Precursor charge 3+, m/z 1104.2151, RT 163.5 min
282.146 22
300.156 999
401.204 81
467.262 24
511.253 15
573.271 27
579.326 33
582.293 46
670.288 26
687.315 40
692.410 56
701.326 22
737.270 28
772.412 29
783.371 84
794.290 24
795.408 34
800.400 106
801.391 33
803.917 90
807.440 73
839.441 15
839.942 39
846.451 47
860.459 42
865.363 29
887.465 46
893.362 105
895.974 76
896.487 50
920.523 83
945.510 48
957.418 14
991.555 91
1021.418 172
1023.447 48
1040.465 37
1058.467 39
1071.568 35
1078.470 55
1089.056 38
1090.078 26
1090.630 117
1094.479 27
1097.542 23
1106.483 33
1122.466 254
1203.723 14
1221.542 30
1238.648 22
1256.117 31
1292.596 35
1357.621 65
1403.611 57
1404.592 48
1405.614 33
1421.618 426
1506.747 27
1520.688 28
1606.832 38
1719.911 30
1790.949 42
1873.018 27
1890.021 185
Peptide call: VMDNLNLPKPQQIDIAVPANM(+15.99)RC(+47.98)GVQTPPS - 0.35
Peak identities: {"y3-H2O": 282.146, "y3": 300.156, "y4": 401.204, "int PQQI": 467.262, "y5-H2O": 511.253, "b5": 573.271, "int PKPQQ": 579.326, "int PQQID": 582.293, "b6-NH3": 670.288, "b6": 687.315, "int PKPQQI": 692.410, "int PANM(+15.99)RC(+47.98)": 737.270, "b7-NH3": 783.371, "b14-NH3²⁺": 795.408, "b7": 800.400, "b14²⁺": 803.917, "b15²⁺": 860.459, "b16-NH3²⁺": 887.465, "b16²⁺": 895.974, "b17²⁺": 945.510, "y10-NH3": 1122.466, "y23²⁺": 1256.117, "y13-CH4SO": 1357.621, "y13-H2O": 1403.611, "y13-NH3": 1404.592, "y13": 1421.618, "y14": 1520.688, "b14": 1606.832, "b15": 1719.911, "b16": 1790.949, "b17": 1890.021}

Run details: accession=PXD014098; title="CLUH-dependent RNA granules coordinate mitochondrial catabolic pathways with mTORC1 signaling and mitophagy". The sample comes from Mus musculus. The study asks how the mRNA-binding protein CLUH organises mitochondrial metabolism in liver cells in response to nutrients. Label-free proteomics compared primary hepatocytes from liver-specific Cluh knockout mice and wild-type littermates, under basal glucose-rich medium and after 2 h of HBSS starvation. Sample details: material: primary hepatocytes; genotype: liver-specific Cluh knockout. enzyme=trypsin. The instrument in this experiment was Q Exactive; ions were fragmented by HCD.